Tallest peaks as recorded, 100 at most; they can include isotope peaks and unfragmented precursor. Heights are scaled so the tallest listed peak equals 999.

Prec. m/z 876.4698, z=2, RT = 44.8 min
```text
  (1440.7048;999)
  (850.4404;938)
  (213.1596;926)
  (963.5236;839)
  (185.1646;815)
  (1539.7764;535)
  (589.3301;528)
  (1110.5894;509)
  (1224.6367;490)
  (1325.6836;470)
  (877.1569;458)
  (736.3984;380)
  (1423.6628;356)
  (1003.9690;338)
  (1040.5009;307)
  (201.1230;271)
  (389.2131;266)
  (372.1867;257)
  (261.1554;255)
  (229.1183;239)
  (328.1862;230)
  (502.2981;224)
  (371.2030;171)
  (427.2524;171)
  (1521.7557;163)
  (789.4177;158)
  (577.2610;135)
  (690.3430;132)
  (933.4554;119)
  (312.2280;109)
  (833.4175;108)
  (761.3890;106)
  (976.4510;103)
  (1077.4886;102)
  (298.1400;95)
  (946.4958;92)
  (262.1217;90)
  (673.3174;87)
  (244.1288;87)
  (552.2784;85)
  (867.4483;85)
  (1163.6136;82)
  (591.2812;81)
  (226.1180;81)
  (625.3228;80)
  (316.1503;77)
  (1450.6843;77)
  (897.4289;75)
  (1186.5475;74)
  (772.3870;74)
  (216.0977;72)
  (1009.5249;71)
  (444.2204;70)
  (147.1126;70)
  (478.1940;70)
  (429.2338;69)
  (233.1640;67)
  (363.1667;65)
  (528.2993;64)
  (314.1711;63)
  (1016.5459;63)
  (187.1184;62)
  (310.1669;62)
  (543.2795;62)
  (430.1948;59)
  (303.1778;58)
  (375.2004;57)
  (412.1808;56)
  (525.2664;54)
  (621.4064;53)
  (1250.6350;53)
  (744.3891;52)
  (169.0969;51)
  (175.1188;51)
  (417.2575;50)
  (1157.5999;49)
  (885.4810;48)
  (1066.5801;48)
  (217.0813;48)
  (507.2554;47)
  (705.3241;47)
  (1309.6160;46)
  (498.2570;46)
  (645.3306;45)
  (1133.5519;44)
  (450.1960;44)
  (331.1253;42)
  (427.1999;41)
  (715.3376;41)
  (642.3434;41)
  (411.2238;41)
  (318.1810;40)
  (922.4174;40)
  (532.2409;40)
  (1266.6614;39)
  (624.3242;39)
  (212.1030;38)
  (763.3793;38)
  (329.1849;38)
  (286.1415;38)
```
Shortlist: {"VLVDTNFINFSIQNK": 0.99}
Mods: none
Formula: C80H126N20O24
Calculated mass: 1750.9254 Da
Mass error: -0.2 ppm
Intensity explained: 70%
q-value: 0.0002
Neutral mass: 1750.925 Da
Assignments:
mz,ion
147.1126,y1
185.1646,a2
201.1230,internal SI
213.1596,b2
216.0977,internal TN
217.0813,internal DT
244.1288,y2-NH3
261.1554,y2
298.1400,internal VDT-H2O
312.2280,b3
316.1503,internal VDT
328.1862,internal LVD
331.1253,internal DTN
363.1667,internal TNF
371.2030,y3-H2O
372.1867,y3-NH3
375.2004,internal NFI
389.2131,y3
427.2524,b4
429.2338,internal LVDT
430.1948,internal VDTN
478.1940,internal DTNF
502.2981,y4
528.2993,b5
589.3301,y5
625.3228,b6-NH3
642.3434,b6
736.3984,y6
761.3890,y13-H2O^2+
772.3870,b7-NH3
789.4177,b7
833.4175,y7-NH3
850.4404,y7
946.4958,y8-NH3
963.5236,y8
1016.5459,b9
1110.5894,y9
1163.6136,b10
1224.6367,y10
1250.6350,b11
1325.6836,y11
1440.7048,y12
1521.7557,y13-H2O
1539.7764,y13

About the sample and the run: Source organism: Arabidopsis thaliana. The sample: material: cell suspension culture; extract: GSrhino affinity purification, on-bead digest. Enzyme: trypsin. Source instrument: Q Exactive.